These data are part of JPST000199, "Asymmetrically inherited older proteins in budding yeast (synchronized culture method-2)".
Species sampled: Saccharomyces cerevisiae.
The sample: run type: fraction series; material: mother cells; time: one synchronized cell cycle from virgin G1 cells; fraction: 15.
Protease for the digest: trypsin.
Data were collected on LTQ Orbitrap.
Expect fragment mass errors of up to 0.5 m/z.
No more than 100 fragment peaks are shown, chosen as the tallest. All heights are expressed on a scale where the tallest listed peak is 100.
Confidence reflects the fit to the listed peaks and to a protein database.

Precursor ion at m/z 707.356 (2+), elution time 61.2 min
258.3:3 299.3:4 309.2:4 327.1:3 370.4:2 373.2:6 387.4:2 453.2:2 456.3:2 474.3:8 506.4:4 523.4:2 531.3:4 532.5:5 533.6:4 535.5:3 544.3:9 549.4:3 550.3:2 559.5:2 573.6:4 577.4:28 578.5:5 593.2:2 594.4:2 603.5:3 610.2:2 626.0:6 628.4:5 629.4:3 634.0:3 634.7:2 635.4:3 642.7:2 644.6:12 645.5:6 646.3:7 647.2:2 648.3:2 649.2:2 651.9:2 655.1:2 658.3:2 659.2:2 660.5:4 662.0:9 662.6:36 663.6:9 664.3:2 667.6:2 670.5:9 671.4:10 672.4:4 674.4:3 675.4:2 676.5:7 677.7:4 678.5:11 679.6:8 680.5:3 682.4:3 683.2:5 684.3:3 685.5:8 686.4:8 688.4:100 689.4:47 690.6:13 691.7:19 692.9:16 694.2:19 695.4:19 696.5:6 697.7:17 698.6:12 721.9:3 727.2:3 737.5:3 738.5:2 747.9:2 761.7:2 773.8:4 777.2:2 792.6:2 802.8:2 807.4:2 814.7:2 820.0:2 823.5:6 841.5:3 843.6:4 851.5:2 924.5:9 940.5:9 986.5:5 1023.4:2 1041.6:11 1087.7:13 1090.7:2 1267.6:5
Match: YYYTLHVTPEK
ID confidence: 99%
Mods: none
Formula: C68H96N14O19
Matched intensity: 14%
Cleavages seen: 7 of 10
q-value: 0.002
Species: Saccharomyces cerevisiae
Stretches of unproven order: L5-H6, P9-E10
Ion assignments:
309.2 b2-18
327.1 b2
373.2 y3
456.3 y4-18
474.3 y4
544.3 y9^2
686.4 b5-18
823.5 y7
841.5 b6
924.5 y8
940.5 b7
1041.6 b8
1087.7 y9
1267.6 b10